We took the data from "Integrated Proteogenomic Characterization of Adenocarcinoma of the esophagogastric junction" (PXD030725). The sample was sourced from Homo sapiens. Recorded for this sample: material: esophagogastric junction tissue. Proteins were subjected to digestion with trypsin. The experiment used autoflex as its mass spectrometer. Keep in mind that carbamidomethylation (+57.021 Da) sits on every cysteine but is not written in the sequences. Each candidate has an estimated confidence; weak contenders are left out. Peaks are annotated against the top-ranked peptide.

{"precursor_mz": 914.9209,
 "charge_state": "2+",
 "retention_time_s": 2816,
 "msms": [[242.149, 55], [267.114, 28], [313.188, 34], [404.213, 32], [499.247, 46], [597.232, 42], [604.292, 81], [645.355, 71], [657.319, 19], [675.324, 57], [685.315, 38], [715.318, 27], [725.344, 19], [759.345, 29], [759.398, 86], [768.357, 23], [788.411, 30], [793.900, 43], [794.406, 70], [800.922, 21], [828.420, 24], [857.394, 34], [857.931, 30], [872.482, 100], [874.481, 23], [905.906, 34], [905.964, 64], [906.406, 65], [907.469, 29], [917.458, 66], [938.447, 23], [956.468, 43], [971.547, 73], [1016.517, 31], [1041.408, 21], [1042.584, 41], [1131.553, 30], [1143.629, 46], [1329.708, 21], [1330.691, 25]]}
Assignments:
242.15  internal-LAG
267.11  a2
597.23  b5
604.29  y6
657.32  y7-H2O
675.32  y7
759.35  y15-NH3++
788.41  y8
905.91  p-H2O++
906.41  p-NH3++
917.46  y9
1016.52  y10
1041.41  b9
1131.55  y11
Assignment: YMSNTTDVELAGLDGDK
Assignment confidence: very likely
Modifications: none
Elemental formula: C76H121N19O31S
Calculated monoisotopic mass: 1827.8197 Da
Precursor error: +4.1 ppm
Backbone bonds with an ion: 7 of 16
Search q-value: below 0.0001
Neutral mass: 1827.827 Da
Cleavage: one end was not made by the enzyme